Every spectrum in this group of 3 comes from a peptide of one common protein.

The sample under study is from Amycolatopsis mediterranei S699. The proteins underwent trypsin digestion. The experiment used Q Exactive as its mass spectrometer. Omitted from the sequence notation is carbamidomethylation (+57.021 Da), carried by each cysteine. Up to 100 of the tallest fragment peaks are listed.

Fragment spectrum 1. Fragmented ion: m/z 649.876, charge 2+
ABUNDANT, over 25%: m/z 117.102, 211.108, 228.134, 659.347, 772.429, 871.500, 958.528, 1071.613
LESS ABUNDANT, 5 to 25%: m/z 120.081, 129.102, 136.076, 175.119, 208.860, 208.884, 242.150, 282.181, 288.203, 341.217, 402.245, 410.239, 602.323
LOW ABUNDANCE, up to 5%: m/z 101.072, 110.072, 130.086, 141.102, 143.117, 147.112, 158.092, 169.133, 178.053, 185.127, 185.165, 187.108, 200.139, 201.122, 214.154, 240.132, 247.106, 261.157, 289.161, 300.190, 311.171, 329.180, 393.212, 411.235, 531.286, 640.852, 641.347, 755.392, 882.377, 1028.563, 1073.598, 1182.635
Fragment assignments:
* 175.119 = y1 +R
* 289.161 = y2 +N
* 402.245 = y3 +L
* 531.286 = y4 +E
* 602.323 = y5 +A
* 659.347 = y6 +G
* 772.429 = y7 +L
* 871.500 = y8 +V
* 958.528 = y9 +S
* 1071.613 = y10 +L
* 228.134 = b2 +VQ
* 341.217 = b3 +L
* 158.092 = y1-NH3
* 1182.635 = y11-NH3
* 211.108 = b2-NH3
* 410.239 = b4-H2O
* 200.139 = a2
* 187.108 = internal SV
* 201.122 = internal LS
* 214.154 = internal QL-CO
* 242.150 = internal QL
* 282.181 = internal LSV-H2O
* 300.190 = internal LSV
* 311.171 = internal QLS-H2O
* 329.180 = internal QLS
* 101.072 = immonium Q
Sequence: VQLSVLGAELNR - 0.99

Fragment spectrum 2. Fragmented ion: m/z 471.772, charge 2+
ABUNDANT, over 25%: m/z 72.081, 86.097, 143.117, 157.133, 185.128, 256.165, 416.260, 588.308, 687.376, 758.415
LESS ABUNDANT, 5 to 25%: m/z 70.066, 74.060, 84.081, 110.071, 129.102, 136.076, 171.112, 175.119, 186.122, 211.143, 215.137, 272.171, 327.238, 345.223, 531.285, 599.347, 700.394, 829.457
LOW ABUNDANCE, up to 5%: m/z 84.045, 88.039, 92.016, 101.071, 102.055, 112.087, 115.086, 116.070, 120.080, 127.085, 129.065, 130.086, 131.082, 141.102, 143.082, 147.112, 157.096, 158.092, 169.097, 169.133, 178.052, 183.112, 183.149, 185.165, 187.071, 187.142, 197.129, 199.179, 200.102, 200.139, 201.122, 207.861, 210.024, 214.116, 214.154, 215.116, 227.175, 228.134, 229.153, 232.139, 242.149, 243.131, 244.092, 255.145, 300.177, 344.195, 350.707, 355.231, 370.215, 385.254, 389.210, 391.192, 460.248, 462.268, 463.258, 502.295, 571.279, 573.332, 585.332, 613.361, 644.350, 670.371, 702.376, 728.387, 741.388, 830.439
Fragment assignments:
* 175.119 = y1 +R
* 232.139 = y2 +G
* 345.223 = y3 +L
* 416.260 = y4 +A
* 531.285 = y5 +D
* 588.308 = y6 +G
* 687.376 = y7 +V
* 344.195 = y7++
* 758.415 = y8 +A
* 829.457 = y9 +A
* 185.128 = b2 +LA
* 256.165 = b3 +A
* 355.231 = b4 +V
* 158.092 = y1-NH3
* 571.279 = y6-NH3
* 741.388 = y8-NH3
* 157.133 = a2
* 327.238 = a4
* 463.258 = precursor-NH3++
* 115.086 = internal AA-CO
* 129.102 = internal VG-CO
* 143.082 = internal AA
* 143.117 = internal AV-CO
* 157.096 = internal VG
* 171.112 = internal AV
* 187.071 = internal DA
* 228.134 = internal AVG
* 242.149 = internal AAV
* 244.092 = internal GDA
* 72.081 = immonium V
* 86.097 = immonium L/I
* 88.039 = immonium D
* 112.087 = immonium R-NH3
Sequence: LAAVGDALGR - 0.99

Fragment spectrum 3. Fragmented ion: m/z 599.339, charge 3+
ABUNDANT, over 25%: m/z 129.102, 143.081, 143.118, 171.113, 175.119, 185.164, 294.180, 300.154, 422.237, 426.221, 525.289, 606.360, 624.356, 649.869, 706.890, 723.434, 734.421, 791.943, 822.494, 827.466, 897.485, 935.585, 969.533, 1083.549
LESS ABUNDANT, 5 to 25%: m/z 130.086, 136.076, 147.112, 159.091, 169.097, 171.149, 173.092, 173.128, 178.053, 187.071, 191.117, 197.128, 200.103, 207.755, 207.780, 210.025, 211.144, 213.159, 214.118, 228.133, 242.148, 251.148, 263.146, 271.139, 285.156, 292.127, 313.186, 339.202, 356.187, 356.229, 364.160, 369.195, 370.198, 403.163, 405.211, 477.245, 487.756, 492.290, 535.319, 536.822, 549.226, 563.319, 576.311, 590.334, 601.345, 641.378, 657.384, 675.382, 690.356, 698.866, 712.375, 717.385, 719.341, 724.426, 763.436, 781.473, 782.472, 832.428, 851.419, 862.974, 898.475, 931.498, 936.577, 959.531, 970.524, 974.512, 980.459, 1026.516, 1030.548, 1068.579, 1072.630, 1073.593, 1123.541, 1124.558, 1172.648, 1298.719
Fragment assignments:
* 175.119 = y1 +R
* 369.195 = y3 +HG
* 426.221 = y4 +G
* 525.289 = y5 +V
* 263.146 = y5++
* 624.356 = y6 +V
* 723.434 = y7 +V
* 822.494 = y8 +V
* 935.585 = y9 +L
* 1072.630 = y10 +H
* 536.822 = y10++
* 601.345 = y11++ +E
* 1298.719 = y12 +P
* 649.869 = y12++
* 706.890 = y13++ +N
* 763.436 = y14++ +L
* 791.943 = y15++ +G
* 827.466 = y16++ +A
* 862.974 = y17++ +A
* 143.081 = b2 +AA
* 214.118 = b3 +A
* 271.139 = b4 +G
* 974.512 = b10
* 487.756 = b10++
* 1073.593 = b11 +V
* 1172.648 = b12 +V
* 185.164 = internal LV-CO
* 200.103 = internal AAG
* 213.159 = internal LV
* 228.133 = internal LN
* 242.148 = internal AGL
* 251.148 = internal HL
* 285.156 = internal GLN
* 313.186 = internal AAGL
* 364.160 = internal PEH
* 477.245 = internal PEHL
* 576.311 = internal PEHLV
* 675.382 = internal PEHLVV
Sequence: AAAGLNPEHLVVVVGHGR - 0.99
Further peaks fit a co-eluting peptide: IGEYQAIQFK (2+, m/z 598.82): y1 147.112, b2 171.113, y2 294.180, b3 300.154, y3 422.237, y5 606.360, y6 734.421, y7 897.485, y9 1083.549

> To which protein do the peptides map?
Bifunctional protein GlmU (glmU, A0A9R0P624).

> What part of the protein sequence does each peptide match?
AAAGLNPEHLVVVVGHGR (41-58), LAAVGDALGR (65-74), VQLSVLGAELNR (240-251).

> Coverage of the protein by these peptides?
Of 490 residues, they cover 40 (8%).